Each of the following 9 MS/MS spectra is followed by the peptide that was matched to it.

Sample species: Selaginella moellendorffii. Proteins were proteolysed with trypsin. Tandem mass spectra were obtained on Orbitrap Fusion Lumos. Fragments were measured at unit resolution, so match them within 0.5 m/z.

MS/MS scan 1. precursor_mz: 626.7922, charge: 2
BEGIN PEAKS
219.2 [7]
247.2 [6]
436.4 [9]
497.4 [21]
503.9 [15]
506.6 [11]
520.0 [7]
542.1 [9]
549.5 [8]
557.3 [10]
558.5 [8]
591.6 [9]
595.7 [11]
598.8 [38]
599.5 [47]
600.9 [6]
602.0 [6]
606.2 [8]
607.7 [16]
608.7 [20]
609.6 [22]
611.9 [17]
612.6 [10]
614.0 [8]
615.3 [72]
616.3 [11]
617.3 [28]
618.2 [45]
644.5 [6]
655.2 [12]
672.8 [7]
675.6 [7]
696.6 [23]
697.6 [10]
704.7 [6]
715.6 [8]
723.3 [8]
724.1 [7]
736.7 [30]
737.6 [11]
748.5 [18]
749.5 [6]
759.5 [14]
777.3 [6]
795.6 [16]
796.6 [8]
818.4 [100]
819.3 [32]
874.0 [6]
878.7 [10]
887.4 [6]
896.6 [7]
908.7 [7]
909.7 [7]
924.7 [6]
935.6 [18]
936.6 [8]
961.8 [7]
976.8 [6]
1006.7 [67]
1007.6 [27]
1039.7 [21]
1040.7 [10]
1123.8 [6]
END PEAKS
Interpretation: FVAGGDDMWVR
Chance of being right: 90%
Theoretical neutral mass: 1251.5706 Da
Precursor error: -0.6 ppm
Backbone bonds with an ion: 2 of 10
Residues whose order the peaks leave open: F1-V2, G4-R11
Fragment matches:
1006.7 → y9
618.2 → precursor-H2O²⁺
1007.6 → y9 M+1
935.6 → y8
503.9 → y9²⁺
936.6 → y8 M+1
219.2 → a2
247.2 → b2

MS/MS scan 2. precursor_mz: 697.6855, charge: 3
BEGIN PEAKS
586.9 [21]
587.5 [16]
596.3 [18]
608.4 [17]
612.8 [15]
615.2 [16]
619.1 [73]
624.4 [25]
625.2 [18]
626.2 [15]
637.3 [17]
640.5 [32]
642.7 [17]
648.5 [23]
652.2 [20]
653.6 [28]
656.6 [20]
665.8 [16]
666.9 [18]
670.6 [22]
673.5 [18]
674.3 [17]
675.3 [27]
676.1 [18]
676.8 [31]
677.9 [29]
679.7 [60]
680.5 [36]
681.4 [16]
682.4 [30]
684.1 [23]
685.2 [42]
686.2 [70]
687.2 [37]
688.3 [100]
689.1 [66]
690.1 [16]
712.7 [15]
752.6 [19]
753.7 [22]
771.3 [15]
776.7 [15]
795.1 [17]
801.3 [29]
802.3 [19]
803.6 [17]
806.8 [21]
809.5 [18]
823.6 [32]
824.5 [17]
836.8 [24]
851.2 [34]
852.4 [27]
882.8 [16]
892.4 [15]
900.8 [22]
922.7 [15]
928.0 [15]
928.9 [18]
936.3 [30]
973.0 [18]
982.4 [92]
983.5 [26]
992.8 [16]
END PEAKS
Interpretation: KYEFAISDGGTVNATDFKK
Chance of being right: 90%
Theoretical neutral mass: 2090.0320 Da
Precursor error: +1.3 ppm
Backbone bonds with an ion: 3 of 18
Residues whose order the peaks leave open: Y2-I6, S7-V12, N13-K19
Fragment matches:
982.4 → y18²⁺
823.6 → y7
670.6 → y13²⁺
973.0 → b18²⁺ or y18-H2O²⁺
824.5 → y7 M+1

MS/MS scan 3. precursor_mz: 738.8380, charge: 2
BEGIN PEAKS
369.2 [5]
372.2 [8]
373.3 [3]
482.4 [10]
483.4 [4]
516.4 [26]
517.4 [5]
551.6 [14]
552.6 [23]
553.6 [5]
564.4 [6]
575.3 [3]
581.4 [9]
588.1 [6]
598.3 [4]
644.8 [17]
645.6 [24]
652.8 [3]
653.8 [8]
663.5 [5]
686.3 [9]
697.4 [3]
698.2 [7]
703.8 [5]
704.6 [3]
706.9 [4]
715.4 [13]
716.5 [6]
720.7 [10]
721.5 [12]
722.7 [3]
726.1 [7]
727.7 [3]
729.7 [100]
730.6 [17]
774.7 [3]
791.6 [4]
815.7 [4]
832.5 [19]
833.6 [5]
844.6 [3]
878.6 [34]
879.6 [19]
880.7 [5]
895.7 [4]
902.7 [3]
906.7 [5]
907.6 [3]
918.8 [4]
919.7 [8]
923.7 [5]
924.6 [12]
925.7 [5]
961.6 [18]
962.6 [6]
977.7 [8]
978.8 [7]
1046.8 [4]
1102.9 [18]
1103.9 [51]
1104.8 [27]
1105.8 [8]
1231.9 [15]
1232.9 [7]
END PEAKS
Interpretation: [Acetyl]-MDAAGSSAVEPSQGK
Chance of being right: 90%
Theoretical neutral mass: 1475.6562 Da
Precursor error: +3.5 ppm
Backbone bonds with an ion: 4 of 14
Residues whose order the peaks leave open: M1-A4, G5-S6, S7-V9, P11-K15
Fragment matches:
729.7 → precursor-H2O²⁺
516.4 → y5
645.6 → y6
832.5 → b9
961.6 → b10
715.4 → b8-H2O
716.5 → b8-H2O M+1
962.6 → b10 M+1
833.6 → b9 M+1
517.4 → y5 M+1
1046.8 → y11
902.7 → y9
575.3 → b6

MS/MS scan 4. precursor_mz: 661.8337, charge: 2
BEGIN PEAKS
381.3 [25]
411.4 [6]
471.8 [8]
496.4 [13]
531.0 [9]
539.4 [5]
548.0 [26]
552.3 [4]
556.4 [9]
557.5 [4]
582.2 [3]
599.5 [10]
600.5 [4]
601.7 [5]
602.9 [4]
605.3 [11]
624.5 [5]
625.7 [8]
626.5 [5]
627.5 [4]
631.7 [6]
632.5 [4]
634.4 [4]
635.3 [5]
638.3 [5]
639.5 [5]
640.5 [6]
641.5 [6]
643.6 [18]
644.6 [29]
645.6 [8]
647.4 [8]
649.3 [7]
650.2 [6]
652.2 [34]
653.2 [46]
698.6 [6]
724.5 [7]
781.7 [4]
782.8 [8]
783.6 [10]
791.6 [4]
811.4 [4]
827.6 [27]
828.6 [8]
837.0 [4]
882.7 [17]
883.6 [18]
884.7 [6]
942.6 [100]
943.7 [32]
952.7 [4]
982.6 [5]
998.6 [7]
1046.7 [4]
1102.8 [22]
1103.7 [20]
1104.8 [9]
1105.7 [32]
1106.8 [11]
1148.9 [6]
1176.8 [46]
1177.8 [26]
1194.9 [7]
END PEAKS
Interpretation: ALREEVEDYAK
Chance of being right: 99%
Theoretical neutral mass: 1321.6514 Da
Precursor error: +1.1 ppm
Backbone bonds with an ion: 7 of 10
Residues whose order the peaks leave open: A1-R3
Fragment matches:
942.6 → b8
653.2 → precursor-H2O²⁺
1176.8 → b10
943.7 → b8 M+1
1105.7 → b9
827.6 → b7
1177.8 → b10 M+1
381.3 → y3
496.4 → y4
1106.8 → b9 M+1
599.5 → b5
828.6 → b7 M+1
724.5 → y6
698.6 → b6
982.6 → y8
600.5 → b5 M+1

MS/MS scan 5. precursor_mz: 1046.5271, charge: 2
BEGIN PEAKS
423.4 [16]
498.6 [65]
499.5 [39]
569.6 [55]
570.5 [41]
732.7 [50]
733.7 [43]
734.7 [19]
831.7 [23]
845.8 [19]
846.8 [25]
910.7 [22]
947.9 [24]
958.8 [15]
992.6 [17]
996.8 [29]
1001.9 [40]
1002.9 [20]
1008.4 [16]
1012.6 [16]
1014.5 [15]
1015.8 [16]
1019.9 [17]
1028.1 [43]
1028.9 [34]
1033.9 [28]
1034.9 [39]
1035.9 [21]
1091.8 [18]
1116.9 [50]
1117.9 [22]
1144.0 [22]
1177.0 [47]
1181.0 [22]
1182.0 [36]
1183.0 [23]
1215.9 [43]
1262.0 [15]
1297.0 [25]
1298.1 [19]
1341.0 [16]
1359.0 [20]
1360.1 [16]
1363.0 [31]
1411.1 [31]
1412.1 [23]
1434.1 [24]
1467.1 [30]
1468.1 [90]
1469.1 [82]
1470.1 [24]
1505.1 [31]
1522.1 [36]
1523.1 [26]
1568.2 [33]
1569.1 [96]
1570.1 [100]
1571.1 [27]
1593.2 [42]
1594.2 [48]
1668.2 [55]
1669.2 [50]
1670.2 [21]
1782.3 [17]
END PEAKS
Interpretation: ASAATWAAFVDGLQDGALATR
Chance of being right: 90%
Theoretical neutral mass: 2091.0385 Da
Precursor error: +0.5 ppm
Backbone bonds with an ion: 7 of 20
Residues whose order the peaks leave open: A1-W6, G12-L13, Q14-R21
Fragment matches:
1116.9 → y11
1215.9 → y12
1001.9 → y10
1363.0 → y13
1505.1 → y15
1434.1 → y14
831.7 → y8
1117.9 → y11 M+1
1002.9 → y10 M+1
1091.8 → b11
958.8 → b10-H2O or y19-H2O²⁺
1262.0 → b13

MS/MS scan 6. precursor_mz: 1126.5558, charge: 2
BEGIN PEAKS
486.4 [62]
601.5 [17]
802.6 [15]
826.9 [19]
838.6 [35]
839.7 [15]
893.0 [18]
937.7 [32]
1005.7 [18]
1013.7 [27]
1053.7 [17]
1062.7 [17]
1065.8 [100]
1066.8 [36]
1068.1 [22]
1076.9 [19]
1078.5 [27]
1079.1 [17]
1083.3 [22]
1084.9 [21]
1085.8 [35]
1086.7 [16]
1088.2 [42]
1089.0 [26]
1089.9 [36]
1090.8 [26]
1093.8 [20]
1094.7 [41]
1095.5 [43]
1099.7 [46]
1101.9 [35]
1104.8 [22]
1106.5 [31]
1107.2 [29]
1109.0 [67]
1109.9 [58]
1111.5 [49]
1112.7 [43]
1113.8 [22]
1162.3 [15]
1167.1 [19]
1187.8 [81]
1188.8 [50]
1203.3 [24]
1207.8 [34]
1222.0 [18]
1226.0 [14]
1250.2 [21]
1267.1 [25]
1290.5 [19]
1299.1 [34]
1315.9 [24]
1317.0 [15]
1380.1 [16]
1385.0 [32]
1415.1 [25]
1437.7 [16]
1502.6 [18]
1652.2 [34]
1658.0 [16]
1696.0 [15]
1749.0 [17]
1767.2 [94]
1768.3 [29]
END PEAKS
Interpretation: ITGHSVQDVQPSSTVDDPEIK
Chance of being right: 90%
Theoretical neutral mass: 2251.0968 Da
Precursor error: +0.1 ppm
Backbone bonds with an ion: 8 of 20
Residues whose order the peaks leave open: I1-V6, Q7-D8, S12-D16, P18-I20
Fragment matches:
1065.8 → b10
1187.8 → y11
486.4 → y4
1188.8 → y11 M+1
1066.8 → b10 M+1
838.6 → b8
937.7 → b9
1090.8 → y10
1315.9 → y12
1749.0 → b17-H2O
1053.7 → b20²⁺
601.5 → y5
1658.0 → y15
1317.0 → y12 M+1
839.7 → b8 M+1

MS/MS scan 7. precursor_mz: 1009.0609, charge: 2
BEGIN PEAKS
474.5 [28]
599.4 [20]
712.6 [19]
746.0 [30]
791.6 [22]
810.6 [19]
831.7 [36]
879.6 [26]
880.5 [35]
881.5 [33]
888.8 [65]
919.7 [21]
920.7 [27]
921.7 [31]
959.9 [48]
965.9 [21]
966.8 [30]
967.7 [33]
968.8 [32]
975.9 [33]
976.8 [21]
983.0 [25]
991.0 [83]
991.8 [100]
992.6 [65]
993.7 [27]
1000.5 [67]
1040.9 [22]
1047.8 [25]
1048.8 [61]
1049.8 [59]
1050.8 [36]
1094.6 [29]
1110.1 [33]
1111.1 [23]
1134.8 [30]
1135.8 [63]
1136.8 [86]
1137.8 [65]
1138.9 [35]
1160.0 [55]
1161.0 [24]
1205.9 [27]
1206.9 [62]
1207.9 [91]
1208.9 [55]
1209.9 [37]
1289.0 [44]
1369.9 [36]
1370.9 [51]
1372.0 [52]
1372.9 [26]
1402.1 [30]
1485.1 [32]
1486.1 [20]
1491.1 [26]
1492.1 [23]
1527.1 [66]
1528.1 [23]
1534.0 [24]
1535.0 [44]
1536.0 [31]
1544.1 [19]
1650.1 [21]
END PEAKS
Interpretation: QISGTELESLKLEDIITK
Chance of being right: 90%
Theoretical neutral mass: 2016.0991 Da
Precursor error: +4.1 ppm
Backbone bonds with an ion: 7 of 17
Residues whose order the peaks leave open: Q1-I2, S3-E6, S9-L10, L12-D14, I15-K18
Fragment matches:
1000.5 → precursor-H2O²⁺
888.8 → y16²⁺
1160.0 → y10
959.9 → y8
1289.0 → y11
831.7 → y7
1402.1 → y12
474.5 → y4
1161.0 → y10 M+1
1040.9 → b10-H2O
599.4 → b6-NH3
1544.1 → b14
712.6 → b7-NH3

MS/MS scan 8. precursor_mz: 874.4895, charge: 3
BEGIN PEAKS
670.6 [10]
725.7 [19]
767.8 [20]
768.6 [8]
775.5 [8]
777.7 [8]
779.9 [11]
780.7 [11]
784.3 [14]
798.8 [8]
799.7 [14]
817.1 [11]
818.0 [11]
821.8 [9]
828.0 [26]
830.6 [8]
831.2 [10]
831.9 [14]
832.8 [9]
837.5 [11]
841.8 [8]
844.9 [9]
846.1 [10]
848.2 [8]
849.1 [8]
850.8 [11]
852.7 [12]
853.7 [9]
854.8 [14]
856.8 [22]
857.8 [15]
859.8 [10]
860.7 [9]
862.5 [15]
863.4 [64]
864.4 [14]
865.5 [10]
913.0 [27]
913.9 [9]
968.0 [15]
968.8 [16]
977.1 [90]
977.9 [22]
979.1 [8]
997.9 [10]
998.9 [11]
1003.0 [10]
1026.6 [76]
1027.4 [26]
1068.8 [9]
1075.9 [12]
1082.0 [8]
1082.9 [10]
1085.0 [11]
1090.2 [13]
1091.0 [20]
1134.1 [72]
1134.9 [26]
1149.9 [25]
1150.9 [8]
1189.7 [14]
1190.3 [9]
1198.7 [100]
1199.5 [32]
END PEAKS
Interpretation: ILESQVQVASATVNLATETAVIHVK
Chance of being right: 90%
Theoretical neutral mass: 2620.4436 Da
Precursor error: +1.2 ppm
Backbone bonds with an ion: 3 of 24
Residues whose order the peaks leave open: I1-S4, V6-L15, A16-K25
Fragment matches:
1026.6 → y20²⁺
863.4 → b17²⁺ or y17²⁺
1090.2 → y21²⁺
1068.8 → y10

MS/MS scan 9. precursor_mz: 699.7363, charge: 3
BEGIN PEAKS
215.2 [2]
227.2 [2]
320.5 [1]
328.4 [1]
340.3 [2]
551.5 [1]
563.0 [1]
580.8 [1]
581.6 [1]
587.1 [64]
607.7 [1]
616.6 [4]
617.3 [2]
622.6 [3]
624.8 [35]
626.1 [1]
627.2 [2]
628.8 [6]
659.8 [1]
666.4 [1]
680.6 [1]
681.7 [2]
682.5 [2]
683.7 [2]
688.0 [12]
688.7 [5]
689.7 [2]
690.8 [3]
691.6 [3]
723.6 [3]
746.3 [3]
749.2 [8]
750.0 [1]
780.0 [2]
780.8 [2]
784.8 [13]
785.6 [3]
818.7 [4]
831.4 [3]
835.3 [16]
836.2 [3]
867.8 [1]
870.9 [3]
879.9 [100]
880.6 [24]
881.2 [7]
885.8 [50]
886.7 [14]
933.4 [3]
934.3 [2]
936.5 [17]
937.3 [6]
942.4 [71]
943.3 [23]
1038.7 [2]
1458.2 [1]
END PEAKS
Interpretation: LIIPGLINTHVHTSQQLGR
Chance of being right: 90%
Theoretical neutral mass: 2096.1855 Da
Precursor error: +0.8 ppm
Backbone bonds with an ion: 5 of 18
Residues whose order the peaks leave open: P4-L6, I7-S14, Q15-L17, G18-R19
Fragment matches:
879.9 → y16²⁺
624.8 → y17³⁺
936.5 → y17²⁺
749.2 → b14²⁺
746.3 → y13²⁺
933.4 → b17²⁺
227.2 → b2
340.3 → b3